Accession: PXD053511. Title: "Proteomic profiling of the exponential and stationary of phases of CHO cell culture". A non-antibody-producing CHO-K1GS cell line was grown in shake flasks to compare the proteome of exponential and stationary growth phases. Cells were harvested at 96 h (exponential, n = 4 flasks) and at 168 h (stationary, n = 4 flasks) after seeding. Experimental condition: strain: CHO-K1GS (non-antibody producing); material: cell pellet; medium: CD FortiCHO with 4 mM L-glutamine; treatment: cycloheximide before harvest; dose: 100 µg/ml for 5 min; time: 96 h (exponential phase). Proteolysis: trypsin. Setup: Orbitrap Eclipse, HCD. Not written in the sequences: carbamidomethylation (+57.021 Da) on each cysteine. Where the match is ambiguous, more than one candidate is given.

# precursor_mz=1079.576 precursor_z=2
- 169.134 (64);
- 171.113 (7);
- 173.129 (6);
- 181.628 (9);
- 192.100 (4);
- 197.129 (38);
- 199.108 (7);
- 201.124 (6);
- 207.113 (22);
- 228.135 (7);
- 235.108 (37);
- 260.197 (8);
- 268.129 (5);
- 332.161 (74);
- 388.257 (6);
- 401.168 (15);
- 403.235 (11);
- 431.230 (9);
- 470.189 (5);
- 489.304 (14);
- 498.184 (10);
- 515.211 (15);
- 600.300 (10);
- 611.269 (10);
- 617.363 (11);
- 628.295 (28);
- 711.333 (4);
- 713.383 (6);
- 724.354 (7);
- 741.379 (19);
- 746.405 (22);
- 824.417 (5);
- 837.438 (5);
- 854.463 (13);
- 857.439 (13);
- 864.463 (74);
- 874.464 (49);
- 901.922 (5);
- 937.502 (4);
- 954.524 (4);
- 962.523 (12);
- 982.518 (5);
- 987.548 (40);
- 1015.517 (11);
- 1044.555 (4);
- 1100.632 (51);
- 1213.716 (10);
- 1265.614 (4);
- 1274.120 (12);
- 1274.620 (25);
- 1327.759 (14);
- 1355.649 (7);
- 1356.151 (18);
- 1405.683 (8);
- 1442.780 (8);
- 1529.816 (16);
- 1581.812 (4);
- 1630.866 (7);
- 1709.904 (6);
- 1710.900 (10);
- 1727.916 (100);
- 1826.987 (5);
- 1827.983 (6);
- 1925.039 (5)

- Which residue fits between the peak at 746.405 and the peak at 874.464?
  It works out to 128.059, which fits glutamine (Q) (residue mass 128.059).

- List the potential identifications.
  AYPVPTSDNILIQEQTQLK, 99%

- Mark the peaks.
  169.134 -> internal PV-CO, 171.113 -> internal PT-CO, 197.129 -> internal PV, 199.108 -> internal PT, 207.113 -> a(2), 228.135 -> internal NI, 235.108 -> b(2), 260.197 -> y(2), 332.161 -> b(3), 388.257 -> y(3), 401.168 -> internal PTSD, 403.235 -> a(4), 431.230 -> b(4), 489.304 -> y(4), 515.211 -> internal PTSDN, 617.363 -> y(5), 628.295 -> internal PTSDNI, 713.383 -> y(12)-NH3++, 746.405 -> y(6), 857.439 -> y(7)-NH3, 864.463 -> y(15)++, 874.464 -> y(7), 962.523 -> y(17)++, 987.548 -> y(8), 1100.632 -> y(9), 1213.716 -> y(10), 1327.759 -> y(11), 1442.780 -> y(12), 1529.816 -> y(13), 1630.866 -> y(14), 1709.904 -> y(15)-H2O, 1710.900 -> y(15)-NH3, 1727.916 -> y(15), 1826.987 -> y(16), 1827.983 -> y(16) iso1

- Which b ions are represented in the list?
  b2, b3 and b4.

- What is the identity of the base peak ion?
  The identity of the m/z 1727.916 peak is y(15): the last 15 residues (PTSDNILIQEQTQLK), charge 1+.

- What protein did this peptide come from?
  Isoleucine--tRNA ligase, cytoplasmic (Iars1, G3HP24), residues 1043 to 1061.